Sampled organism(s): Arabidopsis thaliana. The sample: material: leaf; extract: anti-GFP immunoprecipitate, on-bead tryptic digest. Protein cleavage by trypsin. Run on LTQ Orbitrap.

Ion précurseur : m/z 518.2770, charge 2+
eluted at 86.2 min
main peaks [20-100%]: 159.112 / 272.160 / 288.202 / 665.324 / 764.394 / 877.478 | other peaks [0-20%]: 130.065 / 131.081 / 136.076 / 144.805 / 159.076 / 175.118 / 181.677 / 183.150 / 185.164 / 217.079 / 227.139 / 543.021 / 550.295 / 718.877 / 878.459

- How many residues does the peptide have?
  The peptide has 9 residues.

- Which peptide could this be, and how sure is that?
  SALVDFDLR (high, 99%)

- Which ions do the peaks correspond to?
  131.081 a2, 159.076 b2, 175.118 y1, 272.160 b3, 288.202 y2, 550.295 y4, 665.324 y5, 764.394 y6, 877.478 y7

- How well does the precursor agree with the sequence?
  Against the calculated m/z of 518.2771, the error is -0.2 ppm.

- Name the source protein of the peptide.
  Peroxidase 34 (PER34, Q9SMU8), residues 246 to 254 (other genes whose proteins hold it: 3).

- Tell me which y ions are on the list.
  y1, y2, y4, y5, y6 and y7.

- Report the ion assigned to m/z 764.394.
  The ion y6 gives the peak at m/z 764.394; it corresponds to the last 6 residues (VDFDLR), charge 1+.